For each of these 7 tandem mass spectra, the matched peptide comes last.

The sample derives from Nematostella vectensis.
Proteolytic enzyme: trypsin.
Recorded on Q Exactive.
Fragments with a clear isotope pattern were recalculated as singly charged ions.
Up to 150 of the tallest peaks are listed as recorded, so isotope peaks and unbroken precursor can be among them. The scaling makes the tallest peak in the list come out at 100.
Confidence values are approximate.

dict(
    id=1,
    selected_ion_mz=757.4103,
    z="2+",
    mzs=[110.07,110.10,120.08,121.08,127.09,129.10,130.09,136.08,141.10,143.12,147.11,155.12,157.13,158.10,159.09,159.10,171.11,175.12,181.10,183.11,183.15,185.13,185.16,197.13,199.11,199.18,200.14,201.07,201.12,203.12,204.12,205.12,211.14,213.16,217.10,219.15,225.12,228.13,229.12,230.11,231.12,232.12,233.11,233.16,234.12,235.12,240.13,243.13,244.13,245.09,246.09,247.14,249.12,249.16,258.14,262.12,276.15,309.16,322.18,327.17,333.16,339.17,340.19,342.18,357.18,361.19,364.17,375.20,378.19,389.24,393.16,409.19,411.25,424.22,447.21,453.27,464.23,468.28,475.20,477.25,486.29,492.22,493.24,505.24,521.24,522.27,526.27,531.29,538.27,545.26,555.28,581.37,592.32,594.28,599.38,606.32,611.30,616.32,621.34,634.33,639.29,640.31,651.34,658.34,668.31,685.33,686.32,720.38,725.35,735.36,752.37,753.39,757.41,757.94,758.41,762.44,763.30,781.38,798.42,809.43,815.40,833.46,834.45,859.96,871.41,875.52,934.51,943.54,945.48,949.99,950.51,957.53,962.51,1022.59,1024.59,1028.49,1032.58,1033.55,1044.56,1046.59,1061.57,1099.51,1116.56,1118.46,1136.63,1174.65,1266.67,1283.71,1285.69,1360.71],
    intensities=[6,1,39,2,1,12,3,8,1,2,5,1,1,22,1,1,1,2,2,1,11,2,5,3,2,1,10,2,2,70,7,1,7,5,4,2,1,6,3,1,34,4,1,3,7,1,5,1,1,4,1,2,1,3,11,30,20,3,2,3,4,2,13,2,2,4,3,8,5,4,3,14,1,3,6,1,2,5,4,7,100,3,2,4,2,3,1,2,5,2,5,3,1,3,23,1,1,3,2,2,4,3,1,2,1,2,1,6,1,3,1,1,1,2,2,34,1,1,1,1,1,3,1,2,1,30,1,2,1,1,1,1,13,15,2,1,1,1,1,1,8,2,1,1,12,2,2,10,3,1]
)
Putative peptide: MVFNFLYLPIEK (99%)
PTMs: none | Formula: C75H112N14O17S | Bonds covered: 10 of 11 | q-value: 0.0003 | From protein: C2 domain-containing protein (NEMVEDRAFT_v1g98802, A7RZG6) | Precursor neutral mass: 1512.806 Da
Fragment annotation: 120.08 [imm. F] | 121.08 [imm. F isotope] | 129.10 [y1-H2O] | 130.09 [y1-NH3] | 136.08 [imm. Y] | 147.11 [y1] | 183.15 [internal-LP-CO] | 203.12 [a2] | 204.12 [a2 isotope] | 211.14 [internal-LP] | 219.15 [internal-VF-CO] | 225.12 [internal-IE-H2O] | 231.12 [b2] | 232.12 [b2 isotope] | 234.12 [internal-FN-CO] | 235.12 [internal-FN-CO isotope] | 243.13 [internal-IE] | 247.14 [internal-VF] | 258.14 [y2-H2O] | 262.12 [internal-FN] | 276.15 [y2] | 340.19 [internal-PIE] | 361.19 [internal-VFN] | 375.20 [internal-NFL] | 378.19 [b3] | 389.24 [y3] | 409.19 [internal-FNF] | 424.22 [internal-FLY] | 453.27 [internal-LPIE] | 464.23 [a4] | 468.28 [y4-H2O] | 475.20 [b4-NH3] | 486.29 [y4] | 492.22 [b4] | 522.27 [internal-FNFL] | 538.27 [internal-NFLY] | 581.37 [y5-H2O] | 599.38 [y5] | 757.41 [p^2] | 762.44 [y6] | 875.52 [y7] | 1022.59 [y8] | 1136.63 [y9] | 1266.67 [y10-NH3] | 1283.71 [y10]

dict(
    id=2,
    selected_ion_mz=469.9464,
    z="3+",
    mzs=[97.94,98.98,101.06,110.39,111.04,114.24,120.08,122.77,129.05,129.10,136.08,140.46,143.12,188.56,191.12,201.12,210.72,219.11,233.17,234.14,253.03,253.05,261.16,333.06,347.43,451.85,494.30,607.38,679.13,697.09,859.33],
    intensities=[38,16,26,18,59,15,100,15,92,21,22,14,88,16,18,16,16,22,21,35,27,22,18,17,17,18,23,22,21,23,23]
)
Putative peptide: GLFAADLLLFLSK (90%)
PTMs: none | Formula: C69H110N14O17 | Bonds covered: 3 of 12 | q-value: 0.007 | From protein: Biliverdin reductase catalytic domain-containing protein (NEMVEDRAFT_v1g220734, A7T143) | Precursor neutral mass: 1406.817 Da
Fragment annotation: 120.08 [imm. F] | 129.10 [y1-H2O] | 143.12 [a2] | 234.14 [y2] | 494.30 [y4] | 607.38 [y5]

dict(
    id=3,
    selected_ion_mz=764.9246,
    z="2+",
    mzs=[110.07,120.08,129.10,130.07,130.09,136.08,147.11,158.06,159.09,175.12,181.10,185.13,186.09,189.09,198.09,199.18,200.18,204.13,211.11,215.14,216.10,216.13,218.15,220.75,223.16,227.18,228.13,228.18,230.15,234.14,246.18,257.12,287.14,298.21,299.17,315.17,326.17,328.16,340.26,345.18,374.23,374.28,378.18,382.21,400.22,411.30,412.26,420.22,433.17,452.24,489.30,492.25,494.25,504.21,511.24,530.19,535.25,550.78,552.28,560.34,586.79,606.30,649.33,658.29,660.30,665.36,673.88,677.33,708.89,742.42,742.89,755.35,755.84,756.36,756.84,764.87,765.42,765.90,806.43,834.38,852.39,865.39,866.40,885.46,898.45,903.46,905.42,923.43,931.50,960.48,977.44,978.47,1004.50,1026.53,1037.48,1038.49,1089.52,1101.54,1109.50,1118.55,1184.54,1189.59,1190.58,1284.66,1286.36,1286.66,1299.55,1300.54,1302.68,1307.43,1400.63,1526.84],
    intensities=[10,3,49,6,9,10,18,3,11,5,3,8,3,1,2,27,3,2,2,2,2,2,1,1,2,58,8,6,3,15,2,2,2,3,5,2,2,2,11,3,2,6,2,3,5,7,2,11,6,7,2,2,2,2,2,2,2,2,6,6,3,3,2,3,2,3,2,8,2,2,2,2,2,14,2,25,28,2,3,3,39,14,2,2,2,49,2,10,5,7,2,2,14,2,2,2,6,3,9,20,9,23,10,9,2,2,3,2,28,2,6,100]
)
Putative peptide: ILIANTPMDADKVK (99%)
PTMs: none | Formula: C67H117N17O21S | Bonds covered: 10 of 13 | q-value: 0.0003 | Precursor neutral mass: 1527.835 Da
Fragment annotation: 129.10 [y1-H2O] | 130.09 [y1-NH3] | 147.11 [y1] | 199.18 [a2] | 200.18 [a2 isotope] | 227.18 [b2] | 228.18 [b2 isotope] | 246.18 [y2] | 287.14 [internal-ANT] | 298.21 [internal-LIA] | 299.17 [internal-IAN] | 315.17 [internal-ADK] | 340.26 [b3] | 374.28 [y3] | 400.22 [internal-IANT] | 411.30 [b4] | 412.26 [internal-LIAN] | 452.24 [y8^2] | 489.30 [y4] | 494.25 [y9-NH3^2] | 530.19 [internal-PMDAD] | 550.78 [y10-H2O^2] | 560.34 [y5] | 586.79 [y11-NH3^2] | 885.46 [y8-H2O] | 903.46 [y8] | 1004.50 [y9] | 1101.54 [y10-NH3] | 1118.55 [y10] | 1189.59 [y11] | 1284.66 [y12-H2O] | 1302.68 [y12]

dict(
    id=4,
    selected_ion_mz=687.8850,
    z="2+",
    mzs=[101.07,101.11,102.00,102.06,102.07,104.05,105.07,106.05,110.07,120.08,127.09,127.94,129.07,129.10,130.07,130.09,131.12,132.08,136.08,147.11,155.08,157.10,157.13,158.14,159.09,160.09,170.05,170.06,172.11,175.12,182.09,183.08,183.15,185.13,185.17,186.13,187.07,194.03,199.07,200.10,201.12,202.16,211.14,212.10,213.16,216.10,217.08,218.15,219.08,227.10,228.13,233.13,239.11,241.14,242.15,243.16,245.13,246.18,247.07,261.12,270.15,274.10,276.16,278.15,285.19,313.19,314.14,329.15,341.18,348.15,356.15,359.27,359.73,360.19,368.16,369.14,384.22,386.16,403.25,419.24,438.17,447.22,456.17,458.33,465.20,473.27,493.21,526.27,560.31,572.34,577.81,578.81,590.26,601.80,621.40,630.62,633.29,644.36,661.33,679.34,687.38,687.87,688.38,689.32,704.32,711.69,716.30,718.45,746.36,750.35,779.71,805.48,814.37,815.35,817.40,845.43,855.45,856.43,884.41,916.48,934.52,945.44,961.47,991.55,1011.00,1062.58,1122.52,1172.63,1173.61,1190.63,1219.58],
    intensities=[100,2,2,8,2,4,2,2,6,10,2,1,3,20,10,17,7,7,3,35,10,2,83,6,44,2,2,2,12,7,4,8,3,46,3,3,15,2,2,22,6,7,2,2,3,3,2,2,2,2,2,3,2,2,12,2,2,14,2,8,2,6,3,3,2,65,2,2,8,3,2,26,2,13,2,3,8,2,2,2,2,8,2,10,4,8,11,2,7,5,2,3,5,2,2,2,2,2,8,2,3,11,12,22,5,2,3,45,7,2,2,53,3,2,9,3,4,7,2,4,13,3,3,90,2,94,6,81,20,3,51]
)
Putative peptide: ALQAGESPYVLVK (99%)
PTMs: none | Formula: C63H103N15O19 | Bonds covered: 11 of 12 | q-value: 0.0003 | From protein: Glucosidase II subunit alpha (NEMVEDRAFT_v1g238696, A7RJ81) | Precursor neutral mass: 1373.755 Da
Fragment annotation: 101.07 [imm. Q] | 101.11 [imm. K] | 102.06 [imm. E] | 129.07 [internal-AG] | 129.10 [y1-H2O] | 130.09 [y1-NH3] | 136.08 [imm. Y] | 147.11 [y1] | 157.13 [a2] | 158.14 [a2 isotope] | 172.11 [internal-QA-CO] | 185.13 [b2] | 185.17 [internal-VL-CO] | 186.13 [b2 isotope] | 187.07 [internal-GE] | 199.07 [internal-ES-H2O] | 200.10 [internal-QA] | 213.16 [internal-VL] | 217.08 [internal-ES] | 233.13 [internal-PY-CO] | 242.15 [internal-LQ] | 243.16 [internal-LQ isotope] | 246.18 [y2] | 261.12 [internal-PY] | 274.10 [internal-GES] | 285.19 [a3] | 313.19 [b3] | 314.14 [internal-ESP] | 348.15 [internal-SPY] | 359.27 [y3] | 359.73 [y6^2] | 360.19 [internal-PYV] | 384.22 [b4] | 403.25 [y7^2] | 447.22 [internal-SPYV] | 458.33 [y4] | 473.27 [internal-PYVL] | 572.34 [internal-PYVLV] | 621.40 [y5] | 718.45 [y6] | 805.48 [y7] | 934.52 [y8] | 991.55 [y9] | 1062.58 [y10] | 1172.63 [y11-H2O] | 1173.61 [y11-NH3]

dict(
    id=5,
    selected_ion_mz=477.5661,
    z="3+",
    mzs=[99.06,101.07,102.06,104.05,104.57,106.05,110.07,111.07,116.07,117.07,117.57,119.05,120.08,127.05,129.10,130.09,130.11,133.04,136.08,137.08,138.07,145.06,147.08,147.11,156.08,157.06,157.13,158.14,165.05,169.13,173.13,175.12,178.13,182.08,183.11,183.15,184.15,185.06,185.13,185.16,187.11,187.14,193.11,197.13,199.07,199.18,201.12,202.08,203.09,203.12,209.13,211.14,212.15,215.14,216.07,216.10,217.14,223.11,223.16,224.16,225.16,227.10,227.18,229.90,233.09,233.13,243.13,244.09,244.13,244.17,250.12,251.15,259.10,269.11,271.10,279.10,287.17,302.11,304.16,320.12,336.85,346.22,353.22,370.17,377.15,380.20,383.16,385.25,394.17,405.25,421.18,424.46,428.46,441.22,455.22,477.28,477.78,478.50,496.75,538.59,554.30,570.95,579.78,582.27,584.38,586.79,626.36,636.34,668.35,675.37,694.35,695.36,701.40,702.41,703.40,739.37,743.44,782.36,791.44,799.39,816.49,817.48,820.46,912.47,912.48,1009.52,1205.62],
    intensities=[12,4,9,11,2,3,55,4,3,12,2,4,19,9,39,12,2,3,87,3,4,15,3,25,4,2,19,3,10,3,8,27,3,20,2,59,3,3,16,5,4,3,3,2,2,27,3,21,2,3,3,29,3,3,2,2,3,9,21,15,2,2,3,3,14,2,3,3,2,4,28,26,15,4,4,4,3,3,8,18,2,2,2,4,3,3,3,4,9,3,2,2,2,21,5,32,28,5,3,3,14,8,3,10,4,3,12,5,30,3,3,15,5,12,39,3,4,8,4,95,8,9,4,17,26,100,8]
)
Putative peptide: GSNYPIMNLHER (99%)
PTMs: none | Formula: C61H95N19O19S | Bonds covered: 10 of 11 | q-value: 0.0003 | From protein: ethanolamine-phosphate cytidylyltransferase (NEMVEDRAFT_v1g175500, A7SY83) | Precursor neutral mass: 1429.676 Da
Fragment annotation: 102.06 [imm. E] | 104.05 [imm. M] | 110.07 [imm. H] | 111.07 [imm. H isotope] | 117.07 [a2] | 127.05 [b2-H2O] | 136.08 [imm. Y] | 137.08 [imm. Y isotope] | 145.06 [b2] | 175.12 [y1] | 183.15 [internal-PI-CO] | 184.15 [internal-PI-CO isotope] | 202.08 [internal-SN] | 203.09 [internal-SN isotope] | 211.14 [internal-PI] | 212.15 [internal-PI isotope] | 223.16 [internal-LH-CO] | 251.15 [internal-LH] | 259.10 [b3] | 304.16 [y2] | 441.22 [y3] | 496.75 [y8-NH3^2] | 554.30 [y4] | 586.79 [y9^2] | 668.35 [y5] | 782.36 [y6-NH3] | 799.39 [y6] | 912.48 [y7] | 1009.52 [y8]

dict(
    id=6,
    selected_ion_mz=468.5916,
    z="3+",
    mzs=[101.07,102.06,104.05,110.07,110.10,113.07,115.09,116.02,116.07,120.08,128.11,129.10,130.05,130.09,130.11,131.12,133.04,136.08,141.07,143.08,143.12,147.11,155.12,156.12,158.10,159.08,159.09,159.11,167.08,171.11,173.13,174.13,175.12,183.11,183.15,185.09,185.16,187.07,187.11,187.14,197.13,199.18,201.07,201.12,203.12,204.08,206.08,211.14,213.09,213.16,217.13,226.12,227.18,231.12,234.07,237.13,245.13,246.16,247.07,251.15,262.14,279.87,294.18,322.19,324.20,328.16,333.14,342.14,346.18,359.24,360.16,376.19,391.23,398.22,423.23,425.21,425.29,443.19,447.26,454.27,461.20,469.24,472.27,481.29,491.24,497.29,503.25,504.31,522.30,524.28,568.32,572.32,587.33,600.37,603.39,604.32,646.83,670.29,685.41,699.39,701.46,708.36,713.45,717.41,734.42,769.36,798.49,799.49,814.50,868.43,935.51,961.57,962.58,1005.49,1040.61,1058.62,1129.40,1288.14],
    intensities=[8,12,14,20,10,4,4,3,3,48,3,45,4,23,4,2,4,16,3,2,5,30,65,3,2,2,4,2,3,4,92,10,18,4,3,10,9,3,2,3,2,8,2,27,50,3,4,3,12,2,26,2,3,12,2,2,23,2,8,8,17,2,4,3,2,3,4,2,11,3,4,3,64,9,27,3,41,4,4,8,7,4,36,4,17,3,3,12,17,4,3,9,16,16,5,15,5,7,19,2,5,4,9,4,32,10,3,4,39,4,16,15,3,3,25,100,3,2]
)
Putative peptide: VMDPFTIKPLDK (99%)
PTMs: none | Formula: C65H106N14O18S | Bonds covered: 9 of 11 | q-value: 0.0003 | From protein: transketolase (NEMVEDRAFT_v1g162417, A7RT86) | Precursor neutral mass: 1402.753 Da
Fragment annotation: 104.05 [imm. M] | 120.08 [imm. F] | 129.10 [y1-H2O] | 130.09 [y1-NH3] | 130.11 [y1-H2O isotope] | 147.11 [y1] | 203.12 [a2] | 231.12 [b2] | 262.14 [y2] | 328.16 [internal-PFT-H2O] | 346.18 [internal-PFT] | 360.16 [internal-DPF] | 443.19 [b4] | 454.27 [y4-H2O] | 461.20 [internal-DPFT] | 472.27 [y4] | 481.29 [y8^2] | 587.33 [y10^2] | 600.37 [y5] | 713.45 [y6] | 814.50 [y7] | 961.57 [y8] | 1040.61 [y9-H2O] | 1058.62 [y9]

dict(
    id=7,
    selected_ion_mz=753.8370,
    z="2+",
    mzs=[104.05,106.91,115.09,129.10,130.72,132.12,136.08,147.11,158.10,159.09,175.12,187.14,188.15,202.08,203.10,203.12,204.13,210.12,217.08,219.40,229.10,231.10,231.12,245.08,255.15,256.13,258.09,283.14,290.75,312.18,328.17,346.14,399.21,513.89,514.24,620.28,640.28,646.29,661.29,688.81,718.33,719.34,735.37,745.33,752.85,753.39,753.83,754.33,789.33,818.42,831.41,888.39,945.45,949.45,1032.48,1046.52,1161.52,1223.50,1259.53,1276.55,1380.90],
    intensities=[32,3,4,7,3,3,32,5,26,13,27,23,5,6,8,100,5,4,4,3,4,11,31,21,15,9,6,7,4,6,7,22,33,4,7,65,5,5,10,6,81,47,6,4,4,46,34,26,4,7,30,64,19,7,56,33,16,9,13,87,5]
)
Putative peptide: MVDESNLGFDSHR (99%)
PTMs: none | Formula: C62H95N19O23S | Bonds covered: 10 of 12 | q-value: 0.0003 | From protein: Multifunctional protein CAD (NEMVEDRAFT_v1g189113, A7SF31) | Precursor neutral mass: 1505.659 Da
Fragment annotation: 104.05 [imm. M] | 175.12 [y1] | 202.08 [internal-SN] | 203.12 [a2] | 204.13 [a2 isotope] | 217.08 [internal-ES] | 231.12 [b2] | 245.08 [internal-DE] | 312.18 [y2] | 346.14 [b3] | 399.21 [y3] | 514.24 [y4] | 718.33 [y6] | 745.33 [p-NH3^2] | 753.83 [p^2] | 754.33 [p^2 isotope] | 789.33 [b7] | 831.41 [y7] | 945.45 [y8] | 1032.48 [y9] | 1161.52 [y10] | 1259.53 [y11-NH3] | 1276.55 [y11]